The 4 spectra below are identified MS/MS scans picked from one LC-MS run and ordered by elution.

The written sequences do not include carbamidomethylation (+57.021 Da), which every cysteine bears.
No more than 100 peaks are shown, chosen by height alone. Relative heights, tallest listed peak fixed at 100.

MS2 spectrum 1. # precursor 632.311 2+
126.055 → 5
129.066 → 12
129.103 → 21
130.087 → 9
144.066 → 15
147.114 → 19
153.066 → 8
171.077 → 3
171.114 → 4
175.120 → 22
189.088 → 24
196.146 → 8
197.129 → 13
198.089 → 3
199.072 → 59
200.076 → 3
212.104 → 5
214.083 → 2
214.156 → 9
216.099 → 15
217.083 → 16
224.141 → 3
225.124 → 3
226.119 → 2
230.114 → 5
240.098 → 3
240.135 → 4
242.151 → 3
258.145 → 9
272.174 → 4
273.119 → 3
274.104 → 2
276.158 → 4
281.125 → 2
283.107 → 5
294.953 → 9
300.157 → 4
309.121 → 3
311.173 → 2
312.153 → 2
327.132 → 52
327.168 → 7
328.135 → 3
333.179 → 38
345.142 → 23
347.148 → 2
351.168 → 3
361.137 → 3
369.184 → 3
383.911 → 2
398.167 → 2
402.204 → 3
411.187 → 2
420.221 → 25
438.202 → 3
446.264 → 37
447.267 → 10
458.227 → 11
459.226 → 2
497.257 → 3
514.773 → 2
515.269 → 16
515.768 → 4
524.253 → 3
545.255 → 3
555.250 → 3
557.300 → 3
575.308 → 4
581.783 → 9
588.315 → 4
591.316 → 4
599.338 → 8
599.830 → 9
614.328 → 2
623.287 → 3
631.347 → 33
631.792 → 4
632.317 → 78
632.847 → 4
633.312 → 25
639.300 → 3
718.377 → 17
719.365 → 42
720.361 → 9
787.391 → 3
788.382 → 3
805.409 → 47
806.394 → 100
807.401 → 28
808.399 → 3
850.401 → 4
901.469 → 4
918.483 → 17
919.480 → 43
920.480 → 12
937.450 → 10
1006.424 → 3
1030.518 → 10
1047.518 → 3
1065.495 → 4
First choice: DTQLSSGQ(deam)LGEK
Match probability: 0.99
Labelled peaks: 806.394 y8, 199.072 b2-H2O, 327.132 b3-H2O, 919.480 y9, 719.365 y7, 333.179 y3, 446.264 y4, 807.401 y8 M+1, 189.088 a2, 345.142 b3, 129.103 y1-H2O, 147.114 y1, 515.269 y10-H2O(2+), 217.083 b2, 920.480 y9 M+1, 458.227 b4, 1030.518 y10-NH3, 447.267 y4 M+1, 720.361 y7 M+1, 214.156 QL-CO internal, 258.145 y2-H2O, 130.087 y1-NH3, 212.104 TQ-H2O internal, 230.114 TQ internal, 901.469 y9-H2O, 515.768 y10-H2O(2+) M+1, 300.157 GQ(deam)L internal, 171.114 LG internal, 575.308 y5, 276.158 y2, 808.399 y8 M+2, 242.151 QL internal, 788.382 y8-H2O, 200.076 b2-H2O M+1, 557.300 y5-H2O, 328.135 b3-H2O M+1, 545.255 b5, 361.137 SSGQ(deam) internal, 459.226 b4 M+1, 274.104 SGQ(deam) internal

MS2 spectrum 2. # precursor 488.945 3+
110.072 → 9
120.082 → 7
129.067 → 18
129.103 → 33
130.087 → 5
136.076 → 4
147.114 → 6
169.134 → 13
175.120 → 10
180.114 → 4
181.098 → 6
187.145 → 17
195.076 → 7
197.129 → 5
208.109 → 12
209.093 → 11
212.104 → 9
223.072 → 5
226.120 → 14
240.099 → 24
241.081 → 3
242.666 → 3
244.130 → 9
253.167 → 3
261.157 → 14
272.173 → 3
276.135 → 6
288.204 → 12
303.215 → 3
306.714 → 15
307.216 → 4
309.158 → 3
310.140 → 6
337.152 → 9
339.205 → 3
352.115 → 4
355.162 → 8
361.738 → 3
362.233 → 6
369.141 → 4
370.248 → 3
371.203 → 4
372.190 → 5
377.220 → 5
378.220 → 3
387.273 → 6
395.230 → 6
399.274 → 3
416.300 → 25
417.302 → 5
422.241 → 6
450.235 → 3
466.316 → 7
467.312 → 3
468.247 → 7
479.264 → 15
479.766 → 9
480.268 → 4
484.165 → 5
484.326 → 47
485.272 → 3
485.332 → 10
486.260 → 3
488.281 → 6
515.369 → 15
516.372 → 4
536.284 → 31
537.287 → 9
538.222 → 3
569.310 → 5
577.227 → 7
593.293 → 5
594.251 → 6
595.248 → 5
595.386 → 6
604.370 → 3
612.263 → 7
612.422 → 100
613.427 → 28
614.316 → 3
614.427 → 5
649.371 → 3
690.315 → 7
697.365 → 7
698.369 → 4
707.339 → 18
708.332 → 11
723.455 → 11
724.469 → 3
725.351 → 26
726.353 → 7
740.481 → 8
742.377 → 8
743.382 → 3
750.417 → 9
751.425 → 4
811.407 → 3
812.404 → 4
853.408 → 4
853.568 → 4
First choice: (pyro)-QQEDKLQPVLRK
Match probability: 0.99
Labelled peaks: 612.422 y5, 129.103 y1-H2O, 613.427 y5 M+1, 725.351 b6, 416.300 y3, 240.099 b2, 707.339 b6-H2O, 306.714 y5(2+), 515.369 y4, 226.120 QP internal, 169.134 PV-CO internal, 723.455 y6-NH3, 244.130 DK internal, 212.104 a2, 740.481 y6, 726.353 b6 M+1, 466.316 PVLR internal, 612.263 b5, 594.251 b5-H2O, 362.233 y6-NH3(2+), 147.114 y1, 223.072 b2-NH3, 197.129 PV internal, 484.165 b4, 417.302 y3 M+1, 130.087 y1-NH3, 614.427 y5 M+2, 853.568 y7, 369.141 b3, 853.408 b7, 352.115 b3-NH3, 307.216 y5(2+) M+1, 516.372 y4 M+1, 303.215 y2, 399.274 y3-NH3, 486.260 EDKL internal, 370.248 KLQ internal, 485.272 DKLQ internal, 604.370 y10-H2O(2+), 339.205 LQP internal

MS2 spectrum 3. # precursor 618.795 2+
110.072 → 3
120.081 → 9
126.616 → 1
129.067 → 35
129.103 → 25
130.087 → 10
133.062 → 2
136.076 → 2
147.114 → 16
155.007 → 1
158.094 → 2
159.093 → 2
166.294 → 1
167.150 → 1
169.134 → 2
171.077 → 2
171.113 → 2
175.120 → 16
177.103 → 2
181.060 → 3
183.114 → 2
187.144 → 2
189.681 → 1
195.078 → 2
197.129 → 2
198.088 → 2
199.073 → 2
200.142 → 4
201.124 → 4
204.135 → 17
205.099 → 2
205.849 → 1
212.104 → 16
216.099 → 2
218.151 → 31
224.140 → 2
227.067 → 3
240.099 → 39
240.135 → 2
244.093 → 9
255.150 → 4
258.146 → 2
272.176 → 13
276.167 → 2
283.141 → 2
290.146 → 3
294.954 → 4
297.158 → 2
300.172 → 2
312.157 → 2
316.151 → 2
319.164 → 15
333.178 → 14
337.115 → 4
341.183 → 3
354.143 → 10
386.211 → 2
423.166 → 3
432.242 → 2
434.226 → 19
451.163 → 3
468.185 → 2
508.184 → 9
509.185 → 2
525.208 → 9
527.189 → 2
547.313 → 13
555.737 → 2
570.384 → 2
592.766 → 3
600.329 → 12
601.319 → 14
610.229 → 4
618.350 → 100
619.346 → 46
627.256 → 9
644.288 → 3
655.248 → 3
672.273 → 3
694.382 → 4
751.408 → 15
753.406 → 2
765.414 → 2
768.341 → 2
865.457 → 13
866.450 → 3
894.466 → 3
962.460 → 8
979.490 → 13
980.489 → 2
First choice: (ac)-SQNNGFLTDAK
Match probability: 0.90
Labelled peaks: 240.099 b2-H2O, 218.151 y2, 129.103 y1-H2O, 434.226 y4, 147.114 y1, 751.408 y7, 333.178 y3, 979.490 y9, 865.457 y8, 547.313 y5, 354.143 b3-H2O, 130.087 y1-NH3, 525.208 b5-H2O, 120.081 imm(F), 962.460 y9-NH3, 694.382 y6, 201.124 y2-NH3, 200.142 y2-H2O, 672.273 b6-H2O, 980.489 y9 M+1, 316.151 y3-NH3, 468.185 b4-H2O, 177.103 GF-CO internal, 205.099 GF internal

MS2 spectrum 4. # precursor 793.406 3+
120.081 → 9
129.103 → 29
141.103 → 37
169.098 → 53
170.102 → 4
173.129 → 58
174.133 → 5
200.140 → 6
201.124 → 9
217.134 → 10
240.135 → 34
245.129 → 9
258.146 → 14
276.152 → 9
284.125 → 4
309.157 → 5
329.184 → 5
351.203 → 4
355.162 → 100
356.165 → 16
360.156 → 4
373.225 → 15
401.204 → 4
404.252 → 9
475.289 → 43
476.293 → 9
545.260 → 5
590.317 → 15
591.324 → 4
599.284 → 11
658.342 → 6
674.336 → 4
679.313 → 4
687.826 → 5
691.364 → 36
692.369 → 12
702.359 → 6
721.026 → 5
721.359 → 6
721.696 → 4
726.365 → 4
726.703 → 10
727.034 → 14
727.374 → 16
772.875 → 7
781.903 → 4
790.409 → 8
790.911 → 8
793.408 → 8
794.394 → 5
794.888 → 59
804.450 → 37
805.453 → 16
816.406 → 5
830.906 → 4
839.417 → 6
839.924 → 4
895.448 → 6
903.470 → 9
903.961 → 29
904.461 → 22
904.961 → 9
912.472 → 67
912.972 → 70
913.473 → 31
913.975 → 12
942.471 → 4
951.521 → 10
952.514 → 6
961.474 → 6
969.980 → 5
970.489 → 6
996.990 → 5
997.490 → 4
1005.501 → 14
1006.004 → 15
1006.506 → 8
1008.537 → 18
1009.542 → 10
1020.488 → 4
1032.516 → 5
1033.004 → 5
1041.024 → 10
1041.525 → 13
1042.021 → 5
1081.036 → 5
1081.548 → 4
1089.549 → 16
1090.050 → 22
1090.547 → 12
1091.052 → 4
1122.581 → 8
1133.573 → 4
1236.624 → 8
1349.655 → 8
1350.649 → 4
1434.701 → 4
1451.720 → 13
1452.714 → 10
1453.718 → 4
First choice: SLPAADPFKSQNNGFLTDAKEK
Match probability: 0.99
Labelled peaks: 355.162 PAAD internal, 912.972 y16(2+) M+1, 912.472 y16(2+), 173.129 a2, 169.098 PA internal, 475.289 y4, 804.450 y7, 141.103 PA-CO internal, 691.364 y6, 240.135 PAA internal, 913.473 y16(2+) M+2, 129.103 y1-H2O, 903.961 y16-NH3(2+), 1090.050 y20(2+) M+1, 904.461 y16-NH3(2+) M+1, 1008.537 y9, 1089.549 y20(2+), 727.374 y20(3+) M+2, 356.165 PAAD internal M+1, 805.453 y7 M+1, 590.317 y5, 373.225 PFK internal, 1006.004 y18(2+) M+1, 1005.501 y18(2+), 727.034 y20(3+) M+1, 258.146 y2-H2O, 1451.720 y13, 1041.525 y19(2+) M+1, 1090.547 y20(2+) M+2, 913.975 y16(2+) M+3, 692.369 y6 M+1, 599.284 PAADPF internal, 1452.714 y13 M+1, 217.134 PF-CO internal, 1041.024 y19(2+), 726.703 y20(3+), 951.521 y8, 1009.542 y9 M+1, 904.961 y16-NH3(2+) M+2, 120.081 imm(F), 903.470 y16-H2O(2+), 404.252 y3, 245.129 PF internal, 476.293 y4 M+1, 201.124 b2, 1122.581 y10, 790.409 y14(2+), 1236.624 y11, 1006.506 y18(2+) M+2, 793.408 precursor(3+), 790.911 y14(2+) M+1, 970.489 y17(2+) M+1, 200.140 AK internal, 961.474 y17-NH3(2+), 702.359 PFKSQN internal, 329.184 AKE internal, 1081.036 y20-NH3(2+), 1042.021 y19(2+) M+2, 996.990 y18-NH3(2+), 174.133 a2 M+1, 969.980 y17(2+), 1032.516 y19-NH3(2+), 781.903 y14-NH3(2+), 997.490 y18-NH3(2+) M+1, 1091.052 y20(2+) M+3, 591.324 y5 M+1, 674.336 y6-NH3, 360.156 DPF internal, 284.125 ADP internal, 401.204 LTDA internal, 726.365 y13(2+), 1434.701 y13-NH3, 1453.718 y13 M+2, 170.102 PA internal M+1, 351.203 b4-H2O

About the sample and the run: Sample: Homo sapiens. Enzymatic digestion was performed using trypsin. Fragmented by HCD.